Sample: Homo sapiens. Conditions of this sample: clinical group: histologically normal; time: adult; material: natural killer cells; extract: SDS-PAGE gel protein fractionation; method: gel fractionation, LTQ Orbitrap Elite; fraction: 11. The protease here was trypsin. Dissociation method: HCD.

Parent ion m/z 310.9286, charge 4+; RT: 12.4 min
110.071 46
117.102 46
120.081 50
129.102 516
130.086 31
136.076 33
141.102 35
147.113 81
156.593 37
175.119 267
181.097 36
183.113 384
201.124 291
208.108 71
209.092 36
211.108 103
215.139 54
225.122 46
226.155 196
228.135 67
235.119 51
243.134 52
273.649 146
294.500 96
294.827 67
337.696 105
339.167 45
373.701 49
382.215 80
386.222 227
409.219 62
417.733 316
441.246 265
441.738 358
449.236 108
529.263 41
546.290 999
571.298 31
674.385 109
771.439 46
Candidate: IEVQPKPHHR
Assignment confidence: near certain
PTMs: none
Monoisotopic mass: 1239.6836 Da
Precursor error: +1.3 ppm
Share of listed intensity explained: 52%
Cleavages seen: 7 of 9
From protein: Nuclear factor of activated T-cells, cytoplasmic 2 (NFATC2, Q13469)
Residues: 412-421
Organism: Homo sapiens
Peaks accounted for: 546.29: y4; 441.74: y7-NH3++; 175.12: y1; 386.22: y6++; 226.16: internal PK; 273.65: y4++; 674.39: y5; 449.24: y3; 337.70: y5++; 228.14: internal VQ; 215.14: a2; 243.13: b2; 235.12: internal PH; 110.07: immonium H; 225.12: y3++; 771.44: y6; 529.26: y4-NH3; 156.59: y2++